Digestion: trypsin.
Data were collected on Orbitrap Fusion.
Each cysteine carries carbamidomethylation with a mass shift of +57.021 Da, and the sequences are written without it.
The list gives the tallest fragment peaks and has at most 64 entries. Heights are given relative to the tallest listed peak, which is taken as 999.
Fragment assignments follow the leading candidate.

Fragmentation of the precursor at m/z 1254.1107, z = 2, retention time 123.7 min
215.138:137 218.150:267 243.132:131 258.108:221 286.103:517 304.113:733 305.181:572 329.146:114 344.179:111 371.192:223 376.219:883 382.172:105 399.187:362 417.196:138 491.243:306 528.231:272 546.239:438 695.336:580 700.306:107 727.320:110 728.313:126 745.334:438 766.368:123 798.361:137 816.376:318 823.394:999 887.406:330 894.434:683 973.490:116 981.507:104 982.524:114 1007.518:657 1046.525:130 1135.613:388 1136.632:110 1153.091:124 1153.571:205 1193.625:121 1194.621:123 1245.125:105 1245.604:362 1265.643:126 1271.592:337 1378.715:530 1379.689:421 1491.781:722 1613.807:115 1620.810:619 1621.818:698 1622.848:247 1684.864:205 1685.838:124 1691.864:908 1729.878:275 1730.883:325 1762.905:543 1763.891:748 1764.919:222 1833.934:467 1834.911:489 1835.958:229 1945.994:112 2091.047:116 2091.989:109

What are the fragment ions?
y9 = 823.39 | y17 = 1691.86 | y4 = 376.22 | b3 = 304.11 | y15 = 1491.78 | y16 iso1 = 1621.82 | y10 = 894.43 | y11 = 1007.52 | y16 = 1620.81 | y7 = 695.34 | y3 = 305.18 | y18 = 1762.91 | y14 = 1378.72 | b3-H2O = 286.10 | y19 = 1833.93 | b5 = 546.24 | b7 = 745.33 | y12 = 1135.61 | b4-H2O = 399.19 | parent-NH3++ = 1245.60 | b9 = 887.41 | b8 = 816.38 | y5 = 491.24 | b5-H2O = 528.23 | y2 = 218.15 | internal-LEQ = 371.19 | internal-EQ = 258.11 | b16 = 1684.86 | b4 = 417.20 | b8-H2O = 798.36 | internal-TL = 215.14 | internal-LE = 243.13 | b7-NH3 = 728.31 | y23++ = 1153.09 | y8 = 766.37 | y21 = 2091.05 | b15 = 1613.81 | internal-EQA = 329.15 | internal-TLE = 344.18 | b7-H2O = 727.32 | parent-H2O++ = 1245.13 | y20++ = 981.51

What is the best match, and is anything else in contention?
SDTLEQAAAELNEKLAGAGFDASAK (secure)